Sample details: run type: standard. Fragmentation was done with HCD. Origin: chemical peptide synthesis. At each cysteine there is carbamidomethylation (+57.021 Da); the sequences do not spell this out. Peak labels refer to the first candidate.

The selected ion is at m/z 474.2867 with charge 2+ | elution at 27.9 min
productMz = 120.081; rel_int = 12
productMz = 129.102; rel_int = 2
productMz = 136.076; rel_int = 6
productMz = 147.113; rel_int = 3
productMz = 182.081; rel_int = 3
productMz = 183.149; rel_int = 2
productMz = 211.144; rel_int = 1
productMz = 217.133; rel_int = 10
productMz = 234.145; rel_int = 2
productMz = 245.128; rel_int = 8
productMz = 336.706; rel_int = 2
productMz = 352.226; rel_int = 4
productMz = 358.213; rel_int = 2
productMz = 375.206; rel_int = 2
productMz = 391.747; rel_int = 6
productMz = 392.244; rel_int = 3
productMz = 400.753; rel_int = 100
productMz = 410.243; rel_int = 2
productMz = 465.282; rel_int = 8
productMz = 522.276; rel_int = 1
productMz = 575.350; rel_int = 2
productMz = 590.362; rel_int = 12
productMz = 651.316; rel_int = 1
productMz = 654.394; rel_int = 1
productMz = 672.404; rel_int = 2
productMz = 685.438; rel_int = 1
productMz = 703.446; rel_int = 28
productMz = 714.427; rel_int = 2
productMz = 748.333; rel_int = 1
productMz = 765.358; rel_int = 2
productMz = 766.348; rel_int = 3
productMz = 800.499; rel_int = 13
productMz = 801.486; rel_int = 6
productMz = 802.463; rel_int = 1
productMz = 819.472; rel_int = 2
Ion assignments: 400.75: y7++; 703.45: y6; 800.50: y7; 120.08: imm(F); 590.36: y5; 217.13: a2; 245.13: b2; 465.28: p-H2O++; 391.75: y7-H2O++; 352.23: y6++; 147.11: y1; 392.24: y7-NH3++; 129.10: y1-H2O; 183.15: internal PL-CO; 234.15: y2; 714.43: b6; 358.21: b3; 211.14: internal PL; 685.44: y6-H2O; 654.39: internal PLSRLS
Shortlist:
* FPLSRLSK	98%
Modified residues: none
Elemental formula: C44H74N12O11
Monoisotopic mass: 946.5600 Da
Bond coverage: 5 of 7
Neutral mass: 946.559 Da
Residues whose order the peaks leave open: S4-L6